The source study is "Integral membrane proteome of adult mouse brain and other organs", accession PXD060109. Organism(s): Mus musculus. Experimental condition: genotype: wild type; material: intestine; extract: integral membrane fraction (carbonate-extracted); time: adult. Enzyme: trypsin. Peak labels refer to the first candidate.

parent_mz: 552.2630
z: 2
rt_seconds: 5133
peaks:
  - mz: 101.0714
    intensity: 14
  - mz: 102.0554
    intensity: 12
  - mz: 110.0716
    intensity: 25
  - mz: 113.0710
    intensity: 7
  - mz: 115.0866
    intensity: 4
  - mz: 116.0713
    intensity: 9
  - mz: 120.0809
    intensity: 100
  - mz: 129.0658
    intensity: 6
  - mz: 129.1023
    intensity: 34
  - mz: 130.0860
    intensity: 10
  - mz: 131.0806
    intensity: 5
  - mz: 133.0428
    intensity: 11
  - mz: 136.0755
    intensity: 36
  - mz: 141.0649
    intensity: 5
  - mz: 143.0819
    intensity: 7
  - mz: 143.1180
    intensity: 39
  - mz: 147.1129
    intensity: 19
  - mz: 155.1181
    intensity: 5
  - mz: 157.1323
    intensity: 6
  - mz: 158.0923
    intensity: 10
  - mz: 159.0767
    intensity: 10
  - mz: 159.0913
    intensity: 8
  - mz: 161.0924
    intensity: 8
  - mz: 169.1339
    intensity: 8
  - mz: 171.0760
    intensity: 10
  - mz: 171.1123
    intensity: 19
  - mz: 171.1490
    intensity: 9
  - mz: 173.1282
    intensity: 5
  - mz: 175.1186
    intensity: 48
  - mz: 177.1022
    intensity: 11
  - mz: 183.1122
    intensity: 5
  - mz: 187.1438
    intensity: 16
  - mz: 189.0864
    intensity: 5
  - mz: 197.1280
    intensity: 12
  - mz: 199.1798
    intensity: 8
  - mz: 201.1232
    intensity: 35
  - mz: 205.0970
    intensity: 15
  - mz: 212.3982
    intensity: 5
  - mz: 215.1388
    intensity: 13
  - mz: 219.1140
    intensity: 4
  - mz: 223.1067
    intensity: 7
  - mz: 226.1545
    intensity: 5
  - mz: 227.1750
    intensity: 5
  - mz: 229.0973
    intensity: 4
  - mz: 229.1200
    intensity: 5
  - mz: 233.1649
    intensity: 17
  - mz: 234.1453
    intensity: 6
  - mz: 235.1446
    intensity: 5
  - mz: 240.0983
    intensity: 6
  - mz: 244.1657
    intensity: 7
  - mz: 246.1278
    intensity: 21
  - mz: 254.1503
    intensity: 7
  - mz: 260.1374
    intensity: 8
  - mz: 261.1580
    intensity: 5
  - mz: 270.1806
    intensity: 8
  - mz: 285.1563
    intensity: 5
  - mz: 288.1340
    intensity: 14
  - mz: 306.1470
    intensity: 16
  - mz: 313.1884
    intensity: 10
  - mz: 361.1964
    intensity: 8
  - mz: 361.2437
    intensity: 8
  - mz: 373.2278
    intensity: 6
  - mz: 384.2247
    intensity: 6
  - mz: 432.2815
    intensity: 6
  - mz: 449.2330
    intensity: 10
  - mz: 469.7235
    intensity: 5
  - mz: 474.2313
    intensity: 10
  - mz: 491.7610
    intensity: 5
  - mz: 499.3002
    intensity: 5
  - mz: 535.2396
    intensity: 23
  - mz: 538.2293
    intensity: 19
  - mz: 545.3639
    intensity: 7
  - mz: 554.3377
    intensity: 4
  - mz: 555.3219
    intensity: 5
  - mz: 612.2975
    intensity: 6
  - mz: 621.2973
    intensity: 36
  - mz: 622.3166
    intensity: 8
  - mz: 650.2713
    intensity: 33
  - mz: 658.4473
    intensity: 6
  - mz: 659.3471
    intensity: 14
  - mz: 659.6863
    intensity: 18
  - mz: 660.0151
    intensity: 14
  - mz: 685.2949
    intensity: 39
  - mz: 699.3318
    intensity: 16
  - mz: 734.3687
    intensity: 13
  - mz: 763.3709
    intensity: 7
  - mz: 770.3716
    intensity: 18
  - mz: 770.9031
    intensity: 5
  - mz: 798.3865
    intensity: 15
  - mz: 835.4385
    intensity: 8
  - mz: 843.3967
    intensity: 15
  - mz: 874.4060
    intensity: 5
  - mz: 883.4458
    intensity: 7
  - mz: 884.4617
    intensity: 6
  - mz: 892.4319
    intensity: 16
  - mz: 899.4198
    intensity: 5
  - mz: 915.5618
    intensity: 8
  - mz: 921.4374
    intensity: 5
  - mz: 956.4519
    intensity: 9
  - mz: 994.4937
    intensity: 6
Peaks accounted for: 175.1186 y_1 +R; 538.2293 y_4 +TM[Oxidation]D; 685.2949 y_5 +F; 798.3865 y_6 +L; 899.4198 y_7 +T; 956.4519 y_8 +G; 205.0970 b_2 +FG; 306.1470 b_3 +T; 158.0923 y_1-NH3; 474.2313 y_4-CH4SO; 621.2973 y_5-CH4SO; 469.7235 y_8-H2O(2+); 288.1340 b_3-H2O; 177.1022 a_2; 120.0809 imm(F)
Match: FGTLFTM[Oxidation]DR
Probability: 0.99
Other candidates: none
Modifications: oxidation on M7
Formula: C49H74N12O15S
Theoretical neutral mass: 1102.5117 Da
Error: -0.3 ppm
Backbone bonds with an ion: 6 of 8
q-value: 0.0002
Taxon: Mus musculus